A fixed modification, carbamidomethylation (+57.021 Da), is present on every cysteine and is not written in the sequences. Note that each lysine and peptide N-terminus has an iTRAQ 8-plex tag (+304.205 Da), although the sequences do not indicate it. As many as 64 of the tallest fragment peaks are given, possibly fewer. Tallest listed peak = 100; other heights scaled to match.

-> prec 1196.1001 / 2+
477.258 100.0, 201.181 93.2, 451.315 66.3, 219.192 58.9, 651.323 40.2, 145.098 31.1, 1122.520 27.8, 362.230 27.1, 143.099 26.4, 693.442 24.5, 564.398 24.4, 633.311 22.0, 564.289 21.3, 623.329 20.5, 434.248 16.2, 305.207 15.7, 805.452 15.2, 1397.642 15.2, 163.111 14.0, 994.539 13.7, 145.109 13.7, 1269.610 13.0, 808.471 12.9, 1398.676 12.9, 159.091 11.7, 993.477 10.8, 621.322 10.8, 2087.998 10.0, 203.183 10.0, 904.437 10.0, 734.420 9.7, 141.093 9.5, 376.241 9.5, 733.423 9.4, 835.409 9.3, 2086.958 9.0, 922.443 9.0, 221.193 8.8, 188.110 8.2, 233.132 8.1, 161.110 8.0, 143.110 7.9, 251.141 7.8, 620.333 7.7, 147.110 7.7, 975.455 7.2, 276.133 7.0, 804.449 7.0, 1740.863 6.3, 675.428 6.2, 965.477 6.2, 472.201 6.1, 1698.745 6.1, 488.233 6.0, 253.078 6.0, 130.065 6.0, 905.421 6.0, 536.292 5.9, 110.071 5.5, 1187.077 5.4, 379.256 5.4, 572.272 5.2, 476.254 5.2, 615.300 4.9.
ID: GDSSPSSAEFQWDELK
Reliability: confident
Chemical formula: C91[13C]14H159N25[15N]2O36
Theoretical neutral mass: 2390.1851 Da
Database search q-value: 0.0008
Taxon: Penaeus vannamei
Measured neutral mass: 2390.186 Da
Fragment assignments:
- 451.32: y1
- 564.40: y2
- 693.44: y3
- 808.47: y4
- 994.54: y5
- 1740.86: y12
- 362.23: b1
- 477.26: b2
- 564.29: b3
- 651.32: b4
- 835.41: b6
- 922.44: b7
- 993.48: b8
- 1122.52: b9
- 1397.64: b11
- 1698.75: b13
- 675.43: y3-H2O
- 633.31: b4-H2O
- 904.44: b7-H2O
- 975.46: b8-H2O
- 536.29: a3
- 623.33: a4
- 965.48: a8
- 1187.08: parent-H2O++
- 276.13: int FQ
- 472.20: int PSSAE
- 159.09: imm. W

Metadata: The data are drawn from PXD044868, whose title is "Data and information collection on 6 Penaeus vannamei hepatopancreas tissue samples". The sample derives from Penaeus vannamei. Sample conditions: material: hepatopancreas; treatment: white spot syndrome virus infection; time: 12 h post infection. Proteins were proteolysed with trypsin. Acquisition instrument: Q Exactive HF.